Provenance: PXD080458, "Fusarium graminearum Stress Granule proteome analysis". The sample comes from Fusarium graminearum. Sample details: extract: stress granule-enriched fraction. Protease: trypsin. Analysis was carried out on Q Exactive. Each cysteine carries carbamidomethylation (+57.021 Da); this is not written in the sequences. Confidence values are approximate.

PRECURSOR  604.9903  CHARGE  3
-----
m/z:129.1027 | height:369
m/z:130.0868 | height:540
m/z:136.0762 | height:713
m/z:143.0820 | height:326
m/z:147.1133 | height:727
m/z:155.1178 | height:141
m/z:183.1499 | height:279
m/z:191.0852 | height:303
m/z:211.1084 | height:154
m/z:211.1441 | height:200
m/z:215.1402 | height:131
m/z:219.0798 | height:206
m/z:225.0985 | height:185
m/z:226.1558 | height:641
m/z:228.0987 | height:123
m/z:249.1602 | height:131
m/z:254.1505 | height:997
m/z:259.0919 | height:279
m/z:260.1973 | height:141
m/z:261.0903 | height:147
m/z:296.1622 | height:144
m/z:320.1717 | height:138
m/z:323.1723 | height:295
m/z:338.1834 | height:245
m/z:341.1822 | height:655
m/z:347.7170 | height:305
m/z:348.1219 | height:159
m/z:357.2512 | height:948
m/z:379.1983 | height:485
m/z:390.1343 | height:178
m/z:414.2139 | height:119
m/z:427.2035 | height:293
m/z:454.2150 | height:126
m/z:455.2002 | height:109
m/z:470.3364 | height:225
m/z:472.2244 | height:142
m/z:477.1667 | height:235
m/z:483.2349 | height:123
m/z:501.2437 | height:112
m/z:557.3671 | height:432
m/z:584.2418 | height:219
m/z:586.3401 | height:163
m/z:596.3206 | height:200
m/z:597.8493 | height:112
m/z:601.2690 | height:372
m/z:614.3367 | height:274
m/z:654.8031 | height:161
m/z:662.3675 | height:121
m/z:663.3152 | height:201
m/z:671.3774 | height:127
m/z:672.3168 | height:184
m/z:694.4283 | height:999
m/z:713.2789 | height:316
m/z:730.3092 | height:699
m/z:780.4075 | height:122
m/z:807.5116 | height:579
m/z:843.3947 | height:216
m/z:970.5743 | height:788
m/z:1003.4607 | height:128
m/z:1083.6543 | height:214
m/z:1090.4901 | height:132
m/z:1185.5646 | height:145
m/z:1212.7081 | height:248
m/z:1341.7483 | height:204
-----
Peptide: (+26.02)-INSMEEIYLHSLPIK
Conf.: 0.90
Mods: an acetaldehyde adduct on the N-terminus; Monoisotopic mass: 1811.9492 Da; Cleavages seen: 13 of 14; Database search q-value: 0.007; Organism: Gibberella zeae; Order not shown by the fragments: I1-N2
Peak assignments: 694.43 -> y6, 254.15 -> b2, 357.25 -> y3, 970.57 -> y8, 147.11 -> y1, 136.08 -> imm(Y), 730.31 -> b6, 341.18 -> b3, 226.16 -> a2, 807.51 -> y7, 130.09 -> y1-NH3, 557.37 -> y5, 601.27 -> b5, 129.10 -> y1-H2O, 713.28 -> b6-NH3, 347.72 -> y6++, 191.09 -> internal-SM-CO, 323.17 -> b3-H2O, 183.15 -> internal-LP-CO, 259.09 -> internal-EE, 1212.71 -> y10, 338.18 -> internal-LHS, 477.17 -> internal-SMEE, 470.34 -> y4, 584.24 -> b5-NH3, 843.39 -> b7, 1083.65 -> y9, 219.08 -> internal-SM, 1341.75 -> y11, 663.32 -> b11-H2O++, 211.14 -> internal-LP, 225.10 -> internal-HS, 672.32 -> b11++, 390.13 -> internal-MEE, 348.12 -> internal-SME, 261.09 -> internal-ME, 472.22 -> b4, 260.20 -> y2, 320.17 -> internal-LHS-H2O, 671.38 -> y11++, 454.22 -> b4-H2O, 780.41 -> y13++, 662.37 -> y11-H2O++, 414.21 -> internal-YLH, 501.24 -> internal-YLHS, 597.85 -> y10-H2O++, 455.20 -> b4-NH3